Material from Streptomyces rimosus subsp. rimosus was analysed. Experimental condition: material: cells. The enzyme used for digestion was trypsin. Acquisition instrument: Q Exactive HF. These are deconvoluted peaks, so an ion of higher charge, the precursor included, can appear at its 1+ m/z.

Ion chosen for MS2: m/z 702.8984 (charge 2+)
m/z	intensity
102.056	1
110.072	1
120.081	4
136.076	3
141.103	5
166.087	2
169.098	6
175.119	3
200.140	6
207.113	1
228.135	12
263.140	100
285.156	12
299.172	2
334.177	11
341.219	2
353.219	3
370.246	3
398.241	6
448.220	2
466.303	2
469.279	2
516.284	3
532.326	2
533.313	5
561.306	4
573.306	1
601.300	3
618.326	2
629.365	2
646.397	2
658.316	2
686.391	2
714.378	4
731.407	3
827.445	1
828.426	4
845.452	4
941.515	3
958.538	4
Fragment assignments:
m/z 120.08: imm(F)
m/z 136.08: imm(Y)
m/z 141.10: AP-28 internal
m/z 166.09: y1
m/z 169.10: AP internal
m/z 200.14: a2
m/z 228.14: b2
m/z 263.14: y2
m/z 285.16: b3
m/z 334.18: y3
m/z 341.22: LGGL internal
m/z 370.25: a4
m/z 398.24: b4
m/z 533.31: a5
m/z 561.31: b5
m/z 601.30: b6-17
m/z 618.33: b6
m/z 714.38: b7-17
m/z 731.41: b7
m/z 827.45: b9-18
m/z 828.43: b9-17
m/z 845.45: b9
m/z 941.52: b10-17
m/z 958.54: b10
ID: NLGIYGLGGLIAPF
Probability: 0.99
Alternatives: nothing close
Elemental formula: C68H105N15O17 | Calculated monoisotopic mass: 1403.7813 Da | Intensity explained: 86% | Bond coverage: 11 of 13 | Source protein: Potassium-transporting ATPase ATP-binding subunit (kdpB1, A0ABY3YXL4) | Position in protein: 674-687 | Species: Streptomyces rimosus | Measured neutral mass: 1403.782 Da